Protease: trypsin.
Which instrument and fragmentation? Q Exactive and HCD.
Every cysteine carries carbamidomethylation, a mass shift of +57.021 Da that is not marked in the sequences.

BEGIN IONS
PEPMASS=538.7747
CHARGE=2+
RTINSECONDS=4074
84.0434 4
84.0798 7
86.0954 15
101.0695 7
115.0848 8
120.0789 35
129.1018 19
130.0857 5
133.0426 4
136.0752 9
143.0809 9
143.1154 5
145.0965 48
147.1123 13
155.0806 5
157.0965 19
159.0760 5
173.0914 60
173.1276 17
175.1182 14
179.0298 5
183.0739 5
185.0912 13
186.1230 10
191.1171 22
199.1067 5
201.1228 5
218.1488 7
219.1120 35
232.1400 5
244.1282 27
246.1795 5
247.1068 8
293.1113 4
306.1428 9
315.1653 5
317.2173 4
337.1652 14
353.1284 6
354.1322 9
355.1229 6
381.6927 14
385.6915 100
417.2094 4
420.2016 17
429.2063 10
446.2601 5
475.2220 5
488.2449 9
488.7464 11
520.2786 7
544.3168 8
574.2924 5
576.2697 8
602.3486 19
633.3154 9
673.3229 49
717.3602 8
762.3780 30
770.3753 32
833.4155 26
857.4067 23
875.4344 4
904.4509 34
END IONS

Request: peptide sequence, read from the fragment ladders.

A precursor at m/z 538.7747 with charge 2+ means a neutral mass of 1075.535 Da.

For the y series, read from the C-terminus and start from water plus a proton (19.018):
y1 147.1123: +128.0945 = K
y2 218.1488: +71.0365 = A
y3 317.2173: +99.0685 = V
y4 446.2601: +129.0428 = E
y 602.3486: +156.0885 = maybe R, or G + V; order not shown
y 762.3780: +160.0294 = C(+57.02)
y 833.4155: +71.0375 = A
y 904.4509: +71.0354 = A
Remainder from the last y ion to MH+: 172.09 = maybe A + T; order not shown

b ladder as read from the N-terminus, with a proton (1.007) as the base:
b2 173.0914: +172.0841 = maybe A + T; order not shown
b3 244.1282: +71.0368 = A
b4 315.1653: +71.0371 = A

What the steps support is (172.0841 Da)AAC(156.0885 Da)EVAK; they leave the rest open.

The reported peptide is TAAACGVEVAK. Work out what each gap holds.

TA weighs 172.085, for the gap of 172.0841.
GV weighs 156.090, for the gap of 156.0885.
Its calculated mass is 1075.533 Da, and the precursor gives 1075.535.

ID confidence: high
Peak assignments: 84.0434 is imm(E-H2O), 84.0798 is imm(K-NH3), 129.1018 is y1-H2O, 130.0857 is y1-NH3, 133.0426 is imm(C(cam)), 145.0965 is a2, 147.1123 is y1, 155.0806 is b2-H2O, 173.0914 is b2, 201.1228 is y2-NH3, 218.1488 is y2, 244.1282 is b3, 315.1653 is b4, 317.2173 is y3, 381.6927 is y7^2, 417.2094 is y8^2, 446.2601 is y4, 488.2449 is y10^2, 488.7464 is y10^2 isotope, 602.3486 is y6, 762.3780 is y7, 833.4155 is y8, 904.4509 is y9